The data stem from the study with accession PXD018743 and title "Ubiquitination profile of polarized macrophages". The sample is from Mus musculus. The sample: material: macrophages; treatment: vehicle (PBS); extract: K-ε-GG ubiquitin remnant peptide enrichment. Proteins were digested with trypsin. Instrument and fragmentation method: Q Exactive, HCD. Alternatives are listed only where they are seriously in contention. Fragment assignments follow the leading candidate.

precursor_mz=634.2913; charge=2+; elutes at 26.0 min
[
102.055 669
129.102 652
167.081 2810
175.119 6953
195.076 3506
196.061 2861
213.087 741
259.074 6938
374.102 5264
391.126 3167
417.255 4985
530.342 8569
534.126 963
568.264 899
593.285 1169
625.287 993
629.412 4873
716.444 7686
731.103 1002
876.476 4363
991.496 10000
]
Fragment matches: 175.119 y(1), 417.255 y(2), 530.342 y(3), 629.412 y(4), 716.444 y(5), 876.476 y(6), 991.496 y(7), 213.087 b(2)-CH4SO, 259.074 b(2)-H2O, 374.102 b(3)-H2O, 534.126 b(4)-H2O, 102.055 a(1), 625.287 p-H2O++
Proposed sequence: EM[Oxidation]DC[Carbamidomethyl]SVLK[GG]R 99%
Elemental formula: C49H86N16O19S2
Precursor error: -1.3 ppm
Intensity explained: 80%
Cleavages seen: 7 of 8
Protein match: Dual specificity protein phosphatase 4 (Dusp4, Q8BFV3)
Organism: Mus musculus
Stretches of unproven order: E1-M2